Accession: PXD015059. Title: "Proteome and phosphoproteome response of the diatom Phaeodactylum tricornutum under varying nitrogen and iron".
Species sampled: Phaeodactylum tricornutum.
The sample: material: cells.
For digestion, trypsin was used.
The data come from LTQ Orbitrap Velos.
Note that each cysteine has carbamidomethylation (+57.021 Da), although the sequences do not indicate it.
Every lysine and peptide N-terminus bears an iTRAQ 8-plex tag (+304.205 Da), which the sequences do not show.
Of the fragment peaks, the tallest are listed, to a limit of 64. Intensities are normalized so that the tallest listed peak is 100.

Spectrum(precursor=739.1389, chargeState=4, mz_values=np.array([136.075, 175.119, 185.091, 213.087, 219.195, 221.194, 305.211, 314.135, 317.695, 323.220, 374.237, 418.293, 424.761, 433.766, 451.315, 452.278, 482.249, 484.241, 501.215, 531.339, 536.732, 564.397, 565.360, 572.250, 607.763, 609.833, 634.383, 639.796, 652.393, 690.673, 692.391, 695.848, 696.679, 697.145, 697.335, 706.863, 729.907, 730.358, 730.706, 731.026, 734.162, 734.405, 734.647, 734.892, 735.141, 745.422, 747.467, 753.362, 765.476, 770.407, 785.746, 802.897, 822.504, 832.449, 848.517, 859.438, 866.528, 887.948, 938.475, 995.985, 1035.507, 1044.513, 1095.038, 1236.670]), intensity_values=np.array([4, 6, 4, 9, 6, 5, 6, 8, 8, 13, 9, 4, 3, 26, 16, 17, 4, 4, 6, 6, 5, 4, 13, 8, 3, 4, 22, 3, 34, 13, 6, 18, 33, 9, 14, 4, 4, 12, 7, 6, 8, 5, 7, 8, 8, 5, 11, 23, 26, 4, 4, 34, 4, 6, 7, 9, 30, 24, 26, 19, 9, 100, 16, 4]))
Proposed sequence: FLSITPDTGLVDLQADETSDTVRR, firm, 99%
PTMs: only the fixed ones
Chemical formula: C120[13C]7H209N34[15N]O45
Monoisotopic mass: 2952.5347 Da
Precursor mass error: -2.8 ppm
Cleavages seen: 15 of 23
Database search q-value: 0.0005
From protein: Uncharacterized protein (PTTT1_LOCUS8978, A0A8J9TFS5)
Protein's organism: Phaeodactylum tricornutum
Observed mass: 2952.526 Da
Stretches of unproven order: L13-D16, E17-D20, T21-R23
Explained peaks: y(1) at 175.119, int(PD-CO) at 185.091, int(PD) at 213.087, whole tag at 305.211, int(TPD) at 314.135, b(1) at 452.278, y(8)++ at 482.249, int(PDTGL) at 484.241, y(4) at 531.339, b(2) at 565.360, b(3)-H2O at 634.383, b(3) at 652.393, y(12)++ at 695.848, y(19)+++ at 696.679, y(20)+++ at 730.358, precursor-H2O++++ at 734.647, precursor-NH3++++ at 734.892, precursor-NH3++++ M+1 at 735.141, b(4)-H2O at 747.467, y(13)++ at 753.362, b(4) at 765.476, y(14)++ at 802.897, b(5)-H2O at 848.517, y(15)++ at 859.438, b(5) at 866.528, y(16)++ at 887.948, y(17)++ at 938.475, y(18)++ at 995.985, y(19)-H2O++ at 1035.507, y(19)++ at 1044.513, y(20)++ at 1095.038, b(9) at 1236.670